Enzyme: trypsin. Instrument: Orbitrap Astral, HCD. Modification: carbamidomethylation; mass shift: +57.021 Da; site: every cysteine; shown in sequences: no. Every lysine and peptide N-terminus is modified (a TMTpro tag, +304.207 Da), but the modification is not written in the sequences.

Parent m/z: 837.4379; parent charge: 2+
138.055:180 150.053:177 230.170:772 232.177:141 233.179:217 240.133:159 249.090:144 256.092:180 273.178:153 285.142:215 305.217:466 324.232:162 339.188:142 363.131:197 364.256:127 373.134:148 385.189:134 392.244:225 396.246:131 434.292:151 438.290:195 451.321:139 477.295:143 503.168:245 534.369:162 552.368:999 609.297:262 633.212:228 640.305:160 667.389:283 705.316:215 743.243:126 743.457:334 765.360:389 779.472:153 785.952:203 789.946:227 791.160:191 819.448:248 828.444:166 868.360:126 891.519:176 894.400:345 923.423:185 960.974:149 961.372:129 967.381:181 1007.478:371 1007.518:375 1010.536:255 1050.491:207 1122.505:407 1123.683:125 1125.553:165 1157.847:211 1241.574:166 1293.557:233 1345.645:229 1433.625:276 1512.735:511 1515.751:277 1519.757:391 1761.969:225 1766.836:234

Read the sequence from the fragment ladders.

The neutral mass of the precursor (m/z 837.4379, 2+) is 1672.861 Da.

Starting from water plus a proton (19.018), the y series reads from the C-terminus:
y1 451.321: +432.303 = K(+304.21)
y2 552.368: +101.047 = T
y3 667.389: +115.021 = D
Intact peptide (MH+) less the final y ion: 1006.48 = a stretch of undetermined residues

Reading from the N-terminal end, the b series starts at a proton (1.007):
b1 392.244: +391.237 = S with the terminal +304.21
b? 765.360: +373.116 = a stretch of undetermined residues
b? 894.400: +129.040 = E
b? 1007.478: +113.078 = L/I
b? 1122.505: +115.027 = D
Remaining mass between the last b ion and MH+ - H2O: 533.35 = tentatively K(+304.21) + T, order unknown

Combined: S<373.116>ELDTK. These steps give only the mass of each gap. I and L are not distinguished.

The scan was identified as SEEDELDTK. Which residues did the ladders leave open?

- EED: calculated 373.112, observed 373.116
Peptide mass: 1672.865 Da (calculated).

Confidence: 99%
What each peak is:
| m/z | ion |
|---|---|
| 451.321 | y1 |
| 552.368 | y2 |
| 667.389 | y3 |
| 392.244 | b1 |
| 765.360 | b4 |
| 894.400 | b5 |
| 1007.478 | b6 |
| 1122.505 | b7 |
| 434.292 | y1-NH3 |
| 891.519 | y5-H2O |
| 1007.518 | y6-NH3 |
| 364.256 | a1 |
| 828.444 | precursor-H2O 2+ |